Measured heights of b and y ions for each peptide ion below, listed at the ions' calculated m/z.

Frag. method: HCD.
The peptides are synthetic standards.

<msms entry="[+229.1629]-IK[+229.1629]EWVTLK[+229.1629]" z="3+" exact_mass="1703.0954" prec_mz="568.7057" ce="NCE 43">
<mzs>343.254 350.760 376.276 415.281 489.360 508.321 557.855 590.407 608.379 664.921 681.431 689.476 700.512 829.555 875.555 1004.598 1015.634 1114.703 1215.750</mzs>
<intensities>24 15 68 100 32 54 29 64 23 3 15 25 4 12 12 6 7 4 2</intensities>
<label>"b1" "b2++" "y1" "b3++" "y2" "b4++" "b5++" "y3" "b6++" "b7++" "y7++" "y4" "b2" "b3" "y5" "y6" "b4" "b5" "b6"</label>
</msms>

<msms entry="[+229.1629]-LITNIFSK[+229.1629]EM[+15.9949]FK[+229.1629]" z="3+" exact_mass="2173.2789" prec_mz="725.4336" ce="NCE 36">
<mzs>343.254 376.276 456.338 523.344 557.386 671.429 688.439 752.961 784.513 859.981 916.523 931.581 1018.613</mzs>
<intensities>100 27 45 18 18 36 18 36 27 9 18 18 9</intensities>
<label>"b1" "y1" "b2" "y2" "b3" "b4" "b8++" "b9++" "b5" "y10++" "y11++" "b6" "b7"</label>
</msms>

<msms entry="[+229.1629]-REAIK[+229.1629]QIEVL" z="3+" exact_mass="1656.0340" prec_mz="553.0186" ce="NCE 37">
<mzs>132.102 193.639 231.170 258.161 293.679 515.314 528.850 571.871 592.879 636.392 649.421 699.435 713.943 763.477</mzs>
<intensities>24 3 21 10 7 69 21 7 52 10 24 7 100 10</intensities>
<label>"y1" "b1++" "y2" "b2++" "b3++" "b2" "b5++" "y8++" "b6++" "y9++" "b7++" "b4" "b8++" "b9++"</label>
</msms>